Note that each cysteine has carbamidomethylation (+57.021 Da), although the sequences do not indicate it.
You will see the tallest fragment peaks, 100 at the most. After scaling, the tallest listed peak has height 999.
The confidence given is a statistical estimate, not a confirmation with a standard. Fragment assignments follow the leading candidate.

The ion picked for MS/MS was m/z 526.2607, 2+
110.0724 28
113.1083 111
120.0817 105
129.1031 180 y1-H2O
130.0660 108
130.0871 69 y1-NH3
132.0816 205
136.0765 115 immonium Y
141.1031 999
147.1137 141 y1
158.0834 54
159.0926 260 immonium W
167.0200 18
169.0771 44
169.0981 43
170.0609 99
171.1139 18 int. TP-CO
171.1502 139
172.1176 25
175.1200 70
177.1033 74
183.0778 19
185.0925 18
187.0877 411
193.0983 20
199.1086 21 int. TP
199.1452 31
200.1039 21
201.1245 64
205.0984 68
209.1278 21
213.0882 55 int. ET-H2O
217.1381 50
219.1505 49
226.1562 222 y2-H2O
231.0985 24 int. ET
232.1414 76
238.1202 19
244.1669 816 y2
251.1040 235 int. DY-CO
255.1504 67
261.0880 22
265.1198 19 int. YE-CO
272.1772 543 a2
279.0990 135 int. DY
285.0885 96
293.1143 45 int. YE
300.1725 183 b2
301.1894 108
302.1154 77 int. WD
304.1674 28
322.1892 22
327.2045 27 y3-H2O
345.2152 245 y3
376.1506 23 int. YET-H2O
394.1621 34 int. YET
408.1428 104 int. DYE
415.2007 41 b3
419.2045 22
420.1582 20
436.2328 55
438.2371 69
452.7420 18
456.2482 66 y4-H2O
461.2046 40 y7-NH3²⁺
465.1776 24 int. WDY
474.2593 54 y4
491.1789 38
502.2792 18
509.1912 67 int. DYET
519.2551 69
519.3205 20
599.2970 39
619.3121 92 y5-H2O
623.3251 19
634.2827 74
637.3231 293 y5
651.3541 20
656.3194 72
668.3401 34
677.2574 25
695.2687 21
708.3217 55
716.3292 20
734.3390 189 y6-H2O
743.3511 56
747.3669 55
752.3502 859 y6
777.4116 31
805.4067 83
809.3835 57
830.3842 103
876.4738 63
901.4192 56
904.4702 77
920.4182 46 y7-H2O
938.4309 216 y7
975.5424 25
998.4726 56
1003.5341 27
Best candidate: LWDYETPK
Chance of being right: 99%
Modifications: none; Backbone bonds with an ion: 7 of 7; Measured neutral mass: 1050.507 Da

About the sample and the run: Source species: Homo sapiens. Spectra were acquired by HCD fragmentation.